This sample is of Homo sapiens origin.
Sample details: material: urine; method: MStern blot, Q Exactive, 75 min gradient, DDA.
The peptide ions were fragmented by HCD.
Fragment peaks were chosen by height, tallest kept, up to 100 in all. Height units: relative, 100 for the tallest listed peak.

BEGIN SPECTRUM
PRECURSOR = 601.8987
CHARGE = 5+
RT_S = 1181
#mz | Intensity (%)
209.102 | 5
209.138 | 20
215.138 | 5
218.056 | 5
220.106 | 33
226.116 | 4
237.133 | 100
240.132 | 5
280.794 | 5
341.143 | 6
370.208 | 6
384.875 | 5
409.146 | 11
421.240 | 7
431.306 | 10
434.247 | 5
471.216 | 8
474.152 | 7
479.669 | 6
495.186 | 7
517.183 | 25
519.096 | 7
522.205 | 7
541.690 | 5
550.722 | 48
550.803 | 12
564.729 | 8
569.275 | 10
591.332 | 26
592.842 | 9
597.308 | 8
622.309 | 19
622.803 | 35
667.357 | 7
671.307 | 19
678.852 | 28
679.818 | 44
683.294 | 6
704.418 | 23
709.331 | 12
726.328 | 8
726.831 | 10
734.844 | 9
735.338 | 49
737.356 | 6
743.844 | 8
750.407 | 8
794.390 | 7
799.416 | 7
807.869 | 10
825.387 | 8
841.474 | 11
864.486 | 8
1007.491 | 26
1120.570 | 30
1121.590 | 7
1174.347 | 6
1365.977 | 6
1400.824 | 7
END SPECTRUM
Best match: VHPLAKPGADPC[Carbamidomethyl]LYQNGGC[Carbamidomethyl]EHIC[Carbamidomethyl]KKR (confidence 90%)
Molecular formula: C128H205N41O37S3 | Theoretical neutral mass: 3004.4582 Da | Precursor error: -0.4 ppm | Explained intensity: 51% | Bonds covered: 10 of 25 | From protein: Pro-epidermal growth factor (EGF, P01133) | Residues: 734-759 | Species: Homo sapiens | Observed mass: 3004.457 Da | Order not shown by the fragments: V1-H2, P3-C12, G17-E20, K24-R26
Interpreted peaks:
mz,ion
237.133,b2
735.338,y12-NH3++
679.818,y11++
622.803,y10++
678.852,b13++
591.332,y4
704.418,y5
209.138,a2
622.309,b12++
671.307,y11-NH3++
841.474,y6
431.306,y3
734.844,y12-H2O++
743.844,y12++
825.387,y13++
421.240,y6++
341.143,internal-PGAD
218.056,internal-GC[Carbamidomethyl]
226.116,internal-PGA